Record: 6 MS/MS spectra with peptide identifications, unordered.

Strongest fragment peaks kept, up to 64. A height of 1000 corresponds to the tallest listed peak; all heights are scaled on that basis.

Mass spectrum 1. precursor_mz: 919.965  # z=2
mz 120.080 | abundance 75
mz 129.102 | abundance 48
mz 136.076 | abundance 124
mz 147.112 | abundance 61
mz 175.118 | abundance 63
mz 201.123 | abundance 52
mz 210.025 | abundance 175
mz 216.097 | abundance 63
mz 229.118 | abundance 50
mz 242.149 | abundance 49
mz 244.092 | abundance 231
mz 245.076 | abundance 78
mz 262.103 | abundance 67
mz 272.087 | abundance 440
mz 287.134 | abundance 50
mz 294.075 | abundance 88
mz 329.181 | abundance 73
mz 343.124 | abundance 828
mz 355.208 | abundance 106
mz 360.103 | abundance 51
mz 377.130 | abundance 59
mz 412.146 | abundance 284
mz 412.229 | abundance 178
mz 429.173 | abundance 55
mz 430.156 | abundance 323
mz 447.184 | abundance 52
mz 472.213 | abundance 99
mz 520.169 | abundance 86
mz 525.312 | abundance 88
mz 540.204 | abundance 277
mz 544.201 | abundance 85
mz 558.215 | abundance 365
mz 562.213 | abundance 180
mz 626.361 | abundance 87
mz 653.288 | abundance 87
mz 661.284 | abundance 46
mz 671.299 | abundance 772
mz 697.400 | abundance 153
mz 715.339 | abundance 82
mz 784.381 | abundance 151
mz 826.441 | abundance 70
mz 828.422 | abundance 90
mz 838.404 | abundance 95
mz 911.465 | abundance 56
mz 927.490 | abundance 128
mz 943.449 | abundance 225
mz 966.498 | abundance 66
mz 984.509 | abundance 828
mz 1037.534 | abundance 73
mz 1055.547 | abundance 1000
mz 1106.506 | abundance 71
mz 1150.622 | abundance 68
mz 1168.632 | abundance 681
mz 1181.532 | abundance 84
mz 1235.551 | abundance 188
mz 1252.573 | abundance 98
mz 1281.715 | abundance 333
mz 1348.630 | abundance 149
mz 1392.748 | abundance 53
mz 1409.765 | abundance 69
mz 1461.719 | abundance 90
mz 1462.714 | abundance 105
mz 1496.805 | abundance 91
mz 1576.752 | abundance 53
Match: (fo)-DQASQLLAGTEATLGHAK
Confidence: 90%
Mods: formylation on the N-terminus
Explained intensity: 74%
Bonds covered: 15 of 17
Species: Homo sapiens
Fragment ions: 129.102 -> y1-H2O; 147.112 -> y1; 201.123 -> y2-NH3; 216.097 -> int SQ; 242.149 -> int QL; 244.092 -> a2; 272.087 -> b2; 287.134 -> int QAS; 329.181 -> int SQL; 343.124 -> b3; 355.208 -> y3; 412.146 -> b4-H2O; 412.229 -> y4; 430.156 -> b4; 525.312 -> y5; 540.204 -> b5-H2O; 558.215 -> b5; 626.361 -> y6; 653.288 -> b6-H2O; 671.299 -> b6; 697.400 -> y7; 784.381 -> b7; 826.441 -> y8; 927.490 -> y9; 966.498 -> y10-H2O; 984.509 -> y10; 1037.534 -> y11-H2O; 1055.547 -> y11; 1150.622 -> y12-H2O; 1168.632 -> y12; 1281.715 -> y13; 1392.748 -> y14-NH3; 1409.765 -> y14; 1496.805 -> y15

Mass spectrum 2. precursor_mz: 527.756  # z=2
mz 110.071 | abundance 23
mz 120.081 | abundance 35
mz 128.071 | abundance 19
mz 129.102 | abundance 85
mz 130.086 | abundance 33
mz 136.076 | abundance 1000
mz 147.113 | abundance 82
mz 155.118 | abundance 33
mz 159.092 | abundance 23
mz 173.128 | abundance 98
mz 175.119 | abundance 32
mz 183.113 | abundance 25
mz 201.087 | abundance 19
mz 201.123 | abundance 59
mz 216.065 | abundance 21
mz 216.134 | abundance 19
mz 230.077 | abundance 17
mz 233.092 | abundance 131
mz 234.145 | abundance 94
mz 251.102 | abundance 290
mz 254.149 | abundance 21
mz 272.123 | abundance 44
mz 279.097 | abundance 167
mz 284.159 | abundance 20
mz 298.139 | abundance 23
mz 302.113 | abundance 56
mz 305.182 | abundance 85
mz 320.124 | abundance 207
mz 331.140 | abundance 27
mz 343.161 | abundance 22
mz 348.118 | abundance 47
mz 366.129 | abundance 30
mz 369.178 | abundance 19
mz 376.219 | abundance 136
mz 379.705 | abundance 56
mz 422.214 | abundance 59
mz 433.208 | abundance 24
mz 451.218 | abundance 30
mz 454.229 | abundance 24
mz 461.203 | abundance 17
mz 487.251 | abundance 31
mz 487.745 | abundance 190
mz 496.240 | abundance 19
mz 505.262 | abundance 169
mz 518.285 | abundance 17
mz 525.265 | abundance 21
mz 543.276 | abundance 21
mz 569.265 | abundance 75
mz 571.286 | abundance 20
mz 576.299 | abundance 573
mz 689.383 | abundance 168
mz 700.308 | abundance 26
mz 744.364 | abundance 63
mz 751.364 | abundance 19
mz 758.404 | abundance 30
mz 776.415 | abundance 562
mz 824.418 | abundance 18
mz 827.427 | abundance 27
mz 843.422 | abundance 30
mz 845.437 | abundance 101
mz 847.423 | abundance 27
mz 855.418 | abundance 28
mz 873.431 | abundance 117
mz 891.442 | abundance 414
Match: YS(fo)SLAEAASK
Confidence: 90%
Mods: formylation on S2
Explained intensity: 74%
Bonds covered: 9 of 9
Species: Homo sapiens
Fragment ions: 129.102 -> y1-H2O; 130.086 -> y1-NH3; 136.076 -> immonium Y; 147.113 -> y1; 173.128 -> int SL-CO; 183.113 -> int SL-H2O; 201.087 -> int AE; 201.123 -> int SL; 216.134 -> y2-H2O; 234.145 -> y2; 251.102 -> a2; 272.123 -> int AEA; 279.097 -> b2; 305.182 -> y3; 343.161 -> int AEAA; 348.118 -> b3-H2O; 366.129 -> b3; 376.219 -> y4; 379.705 -> y8-H2O++; 461.203 -> b4-H2O; 487.251 -> y5-H2O; 505.262 -> y5; 576.299 -> y6; 689.383 -> y7; 758.404 -> y8-H2O; 776.415 -> y8; 873.431 -> y9-H2O; 891.442 -> y9

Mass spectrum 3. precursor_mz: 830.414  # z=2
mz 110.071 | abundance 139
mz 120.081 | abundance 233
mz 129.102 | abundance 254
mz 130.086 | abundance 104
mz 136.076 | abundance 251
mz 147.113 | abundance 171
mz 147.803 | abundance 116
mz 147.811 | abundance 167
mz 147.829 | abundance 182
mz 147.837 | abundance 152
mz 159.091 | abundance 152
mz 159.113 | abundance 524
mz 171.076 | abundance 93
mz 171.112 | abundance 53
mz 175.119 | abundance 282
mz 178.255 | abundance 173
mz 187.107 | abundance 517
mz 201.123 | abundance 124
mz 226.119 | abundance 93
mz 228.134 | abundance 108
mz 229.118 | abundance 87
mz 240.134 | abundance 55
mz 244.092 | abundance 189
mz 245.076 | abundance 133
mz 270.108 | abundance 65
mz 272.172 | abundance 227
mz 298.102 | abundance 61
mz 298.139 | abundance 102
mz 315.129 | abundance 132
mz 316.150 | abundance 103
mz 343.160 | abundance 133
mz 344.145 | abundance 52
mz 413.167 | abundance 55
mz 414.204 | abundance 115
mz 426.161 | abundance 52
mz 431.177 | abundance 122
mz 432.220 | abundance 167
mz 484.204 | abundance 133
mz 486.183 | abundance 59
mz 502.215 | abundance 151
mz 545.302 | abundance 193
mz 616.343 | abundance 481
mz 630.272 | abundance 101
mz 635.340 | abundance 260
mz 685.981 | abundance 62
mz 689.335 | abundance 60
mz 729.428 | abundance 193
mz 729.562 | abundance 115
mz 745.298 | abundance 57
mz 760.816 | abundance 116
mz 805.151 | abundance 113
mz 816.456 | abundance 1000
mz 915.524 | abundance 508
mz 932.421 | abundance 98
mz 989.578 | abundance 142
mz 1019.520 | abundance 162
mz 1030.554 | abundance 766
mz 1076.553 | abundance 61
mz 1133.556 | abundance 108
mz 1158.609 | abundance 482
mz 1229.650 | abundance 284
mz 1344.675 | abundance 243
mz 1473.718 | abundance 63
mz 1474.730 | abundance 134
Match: SVEDAQDVSLALT(fo)QR
Confidence: 90%
Mods: formylation on T13
Explained intensity: 62%
Bonds covered: 12 of 14
Species: Homo sapiens
Fragment ions: 159.113 -> a2; 175.119 -> y1; 187.107 -> b2; 201.123 -> int SL; 229.118 -> int VE; 244.092 -> int QD; 245.076 -> int ED; 298.139 -> b3-H2O; 315.129 -> int DAQ; 316.150 -> b3; 343.160 -> int QDV; 344.145 -> int VED; 413.167 -> b4-H2O; 431.177 -> b4; 432.220 -> y3; 484.204 -> b5-H2O; 502.215 -> b5; 545.302 -> y4; 616.343 -> y5; 630.272 -> b6; 729.428 -> y6; 745.298 -> b7; 816.456 -> y7; 915.524 -> y8; 1030.554 -> y9; 1158.609 -> y10; 1229.650 -> y11; 1344.675 -> y12; 1473.718 -> y13

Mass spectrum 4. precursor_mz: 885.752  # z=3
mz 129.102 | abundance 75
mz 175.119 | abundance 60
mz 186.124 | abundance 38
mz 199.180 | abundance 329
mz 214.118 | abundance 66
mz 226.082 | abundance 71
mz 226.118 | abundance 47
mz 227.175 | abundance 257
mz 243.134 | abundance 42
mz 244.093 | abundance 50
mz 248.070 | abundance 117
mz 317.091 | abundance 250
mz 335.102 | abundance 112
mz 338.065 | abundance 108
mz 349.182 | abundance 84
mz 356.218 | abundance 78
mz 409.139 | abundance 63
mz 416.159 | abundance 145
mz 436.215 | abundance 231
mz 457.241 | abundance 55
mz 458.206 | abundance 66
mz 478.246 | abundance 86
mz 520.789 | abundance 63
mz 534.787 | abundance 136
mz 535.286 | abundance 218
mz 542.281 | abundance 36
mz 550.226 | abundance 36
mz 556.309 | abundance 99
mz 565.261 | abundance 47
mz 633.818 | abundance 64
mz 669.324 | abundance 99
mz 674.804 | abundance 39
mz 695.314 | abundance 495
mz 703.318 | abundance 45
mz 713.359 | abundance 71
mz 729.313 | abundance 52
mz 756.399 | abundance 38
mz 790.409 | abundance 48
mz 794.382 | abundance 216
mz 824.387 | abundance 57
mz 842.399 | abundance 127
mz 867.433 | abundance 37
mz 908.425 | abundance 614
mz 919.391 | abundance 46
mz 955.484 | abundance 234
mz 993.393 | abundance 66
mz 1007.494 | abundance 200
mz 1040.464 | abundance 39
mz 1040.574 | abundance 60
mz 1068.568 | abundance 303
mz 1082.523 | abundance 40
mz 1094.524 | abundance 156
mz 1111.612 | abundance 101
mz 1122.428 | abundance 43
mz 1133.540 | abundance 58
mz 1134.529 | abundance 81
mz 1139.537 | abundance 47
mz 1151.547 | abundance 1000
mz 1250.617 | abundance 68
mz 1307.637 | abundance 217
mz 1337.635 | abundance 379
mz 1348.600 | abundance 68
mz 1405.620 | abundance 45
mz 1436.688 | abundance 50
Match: LLEGEEQRLC(triox)EGVGSVNVC(cam)VSSSR
Confidence: 90%
Mods: trioxidation on C10 and carbamidomethylation on C19
Explained intensity: 69%
Bonds covered: 18 of 23
Species: Homo sapiens
Fragment ions: 175.119 -> y1; 186.124 -> int VN-CO; 199.180 -> a2; 214.118 -> int VN; 227.175 -> b2; 243.134 -> int LE; 338.065 -> int C(triox)EG; 349.182 -> y3; 356.218 -> b3; 436.215 -> y4; 478.246 -> b8++; 534.787 -> b9++; 535.286 -> y5; 542.281 -> b5; 550.226 -> int RLC(triox)E; 674.804 -> b11++; 695.314 -> y6; 703.318 -> b12++; 794.382 -> y7; 908.425 -> y8; 955.484 -> b8; 1007.494 -> y9; 1040.574 -> a9; 1068.568 -> b9; 1094.524 -> y10; 1133.540 -> y11-H2O; 1134.529 -> y11-NH3; 1151.547 -> y11; 1250.617 -> y12; 1307.637 -> y13; 1348.600 -> b11; 1405.620 -> b12; 1436.688 -> y14

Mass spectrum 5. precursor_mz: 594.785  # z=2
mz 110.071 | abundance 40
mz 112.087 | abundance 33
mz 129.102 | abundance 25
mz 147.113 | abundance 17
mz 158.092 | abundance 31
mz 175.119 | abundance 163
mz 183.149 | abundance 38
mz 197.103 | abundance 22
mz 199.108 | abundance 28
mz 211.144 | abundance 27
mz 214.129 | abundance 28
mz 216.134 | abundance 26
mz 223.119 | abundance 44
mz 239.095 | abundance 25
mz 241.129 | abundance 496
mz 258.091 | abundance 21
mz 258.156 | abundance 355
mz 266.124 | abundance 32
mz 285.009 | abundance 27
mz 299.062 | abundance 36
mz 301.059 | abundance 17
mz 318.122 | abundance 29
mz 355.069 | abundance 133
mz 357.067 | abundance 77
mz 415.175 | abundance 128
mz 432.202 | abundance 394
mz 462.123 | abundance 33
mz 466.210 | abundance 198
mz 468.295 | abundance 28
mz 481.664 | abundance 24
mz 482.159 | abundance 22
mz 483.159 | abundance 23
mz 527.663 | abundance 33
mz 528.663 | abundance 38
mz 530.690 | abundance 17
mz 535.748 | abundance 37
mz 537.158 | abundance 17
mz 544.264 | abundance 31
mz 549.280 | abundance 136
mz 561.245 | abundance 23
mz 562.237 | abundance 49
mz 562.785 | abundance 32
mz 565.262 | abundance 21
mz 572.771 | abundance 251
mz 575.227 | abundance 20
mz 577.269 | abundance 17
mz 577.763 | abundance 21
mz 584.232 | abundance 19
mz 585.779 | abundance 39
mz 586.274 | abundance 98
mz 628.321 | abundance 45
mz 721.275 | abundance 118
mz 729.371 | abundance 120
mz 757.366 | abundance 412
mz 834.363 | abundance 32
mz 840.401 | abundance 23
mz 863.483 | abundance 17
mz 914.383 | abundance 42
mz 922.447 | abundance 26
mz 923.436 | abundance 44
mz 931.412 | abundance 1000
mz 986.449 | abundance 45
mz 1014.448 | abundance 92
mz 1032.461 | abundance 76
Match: TRPIC(cam)EPC(cam)R
Confidence: 99%
Mods: carbamidomethylation on C5 and carbamidomethylation on C8
Explained intensity: 73%
Bonds covered: 7 of 8
Fragment ions: 112.087 -> immonium R-NH3; 158.092 -> y1-NH3; 175.119 -> y1; 183.149 -> int PI-CO; 211.144 -> int PI; 241.129 -> b2-NH3; 258.091 -> int PC(cam); 258.156 -> b2; 318.122 -> y2-NH3; 415.175 -> y3-NH3; 432.202 -> y3; 466.210 -> y7++; 468.295 -> b4; 535.748 -> y8-NH3++; 544.264 -> y8++; 561.245 -> y4; 585.779 -> parent-H2O++; 586.274 -> parent-NH3++; 628.321 -> b5; 721.275 -> y5; 729.371 -> a6; 757.366 -> b6; 834.363 -> y6; 914.383 -> y7-NH3; 931.412 -> y7; 986.449 -> a8; 1014.448 -> b8

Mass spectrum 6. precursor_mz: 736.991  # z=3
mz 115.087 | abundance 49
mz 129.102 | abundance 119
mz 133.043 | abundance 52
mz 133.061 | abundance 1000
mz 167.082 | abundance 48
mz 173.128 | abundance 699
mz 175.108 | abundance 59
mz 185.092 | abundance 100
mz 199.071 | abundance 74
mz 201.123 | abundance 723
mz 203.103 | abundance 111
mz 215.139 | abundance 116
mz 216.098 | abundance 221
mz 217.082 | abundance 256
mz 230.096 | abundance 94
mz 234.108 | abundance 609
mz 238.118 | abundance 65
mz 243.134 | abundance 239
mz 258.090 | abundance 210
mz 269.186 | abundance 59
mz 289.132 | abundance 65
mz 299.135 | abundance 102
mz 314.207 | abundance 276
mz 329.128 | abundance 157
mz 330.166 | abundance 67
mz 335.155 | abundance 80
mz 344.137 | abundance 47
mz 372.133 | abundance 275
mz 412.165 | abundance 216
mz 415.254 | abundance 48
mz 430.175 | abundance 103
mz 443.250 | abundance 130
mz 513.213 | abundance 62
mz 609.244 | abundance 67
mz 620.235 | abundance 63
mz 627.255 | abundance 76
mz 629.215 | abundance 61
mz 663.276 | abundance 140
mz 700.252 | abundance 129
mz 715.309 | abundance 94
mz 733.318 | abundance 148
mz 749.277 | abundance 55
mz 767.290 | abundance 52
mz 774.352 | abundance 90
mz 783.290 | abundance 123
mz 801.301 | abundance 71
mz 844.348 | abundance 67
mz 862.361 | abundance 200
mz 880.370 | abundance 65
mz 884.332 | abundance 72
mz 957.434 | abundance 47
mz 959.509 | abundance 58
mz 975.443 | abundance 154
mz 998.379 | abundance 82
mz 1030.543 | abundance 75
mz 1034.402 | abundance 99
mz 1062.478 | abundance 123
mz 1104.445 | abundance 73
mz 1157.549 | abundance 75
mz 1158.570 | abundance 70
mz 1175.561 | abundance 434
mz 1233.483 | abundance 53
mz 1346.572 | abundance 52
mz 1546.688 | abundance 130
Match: SLLESEDC(cam)KLPC(cam)NPC(cam)ATTN
Confidence: 99%
Mods: carbamidomethylation on C8, carbamidomethylation on C12 and carbamidomethylation on C15
Explained intensity: 72%
Bonds covered: 10 of 18
Species: Homo sapiens
Fragment ions: 133.043 -> immonium C(cam); 133.061 -> y1; 173.128 -> a2; 175.108 -> int TT-CO; 185.092 -> int TT-H2O; 201.123 -> b2; 203.103 -> int TT; 215.139 -> int LE-CO; 216.098 -> y2-H2O; 217.082 -> y2-NH3; 230.096 -> int PC(cam)-CO; 234.108 -> y2; 243.134 -> int LE; 258.090 -> int PC(cam); 289.132 -> int C(cam)K; 314.207 -> b3; 329.128 -> int PC(cam)A; 330.166 -> int LES; 335.155 -> y3; 372.133 -> int PC(cam)N; 415.254 -> a4; 430.175 -> int PC(cam)AT; 443.250 -> b4; 629.215 -> int PC(cam)NPC(cam); 663.276 -> y6; 700.252 -> int PC(cam)NPC(cam)A; 774.352 -> b7; 1034.402 -> y9; 1062.478 -> b9; 1157.549 -> b10-H2O; 1175.561 -> b10; 1546.688 -> b13

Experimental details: The sample was taken from Homo sapiens. Fifty glomerular sections laser-microdissected from FFPE biopsies; formalin cross-link reversal, short SDS-PAGE, in-gel trypsin digestion; nanoLC C18 50 cm, 55 min gradient, Orbitrap Fusion Lumos positive DDA HCD; Mascot search, label-free XIC quantification. enzyme=trypsin. The mass spectrometer was Orbitrap Fusion Lumos.